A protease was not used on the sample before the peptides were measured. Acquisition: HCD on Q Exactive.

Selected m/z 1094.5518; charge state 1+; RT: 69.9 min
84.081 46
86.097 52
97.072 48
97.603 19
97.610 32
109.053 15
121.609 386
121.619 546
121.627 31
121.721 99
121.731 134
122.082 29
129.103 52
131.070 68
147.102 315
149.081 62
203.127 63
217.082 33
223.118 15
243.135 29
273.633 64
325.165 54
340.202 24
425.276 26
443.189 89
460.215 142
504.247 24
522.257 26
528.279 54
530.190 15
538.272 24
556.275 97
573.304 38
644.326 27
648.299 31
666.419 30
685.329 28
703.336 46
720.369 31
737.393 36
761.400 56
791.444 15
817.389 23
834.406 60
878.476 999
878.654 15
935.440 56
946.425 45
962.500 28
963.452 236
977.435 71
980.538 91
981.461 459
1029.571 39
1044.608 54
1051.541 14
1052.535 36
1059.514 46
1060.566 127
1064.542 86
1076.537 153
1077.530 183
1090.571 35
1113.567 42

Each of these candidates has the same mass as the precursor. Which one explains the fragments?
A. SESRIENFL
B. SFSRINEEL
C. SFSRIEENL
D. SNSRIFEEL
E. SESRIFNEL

Which one? E, SESRIFNEL. A count of matched b and y ions gives 7 for A, 2 for B, 2 for C, 2 for D and 9 for E.

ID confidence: almost certain
Marked peaks: 878.476: y7 | 963.452: b8 | 1077.530: prec-NH3 | 1076.537: prec-H2O | 460.215: b4 | 556.275: b5-NH3 | 443.189: b4-NH3 | 834.406: b7 | 86.097: immonium L/I | 703.336: b6-NH3 | 946.425: b8-NH3 | 573.304: b5 | 217.082: b2 | 720.369: b6 | 243.135: y2-H2O | 522.257: y4 | 504.247: y4-H2O | 817.389: b7-NH3 | 791.444: y6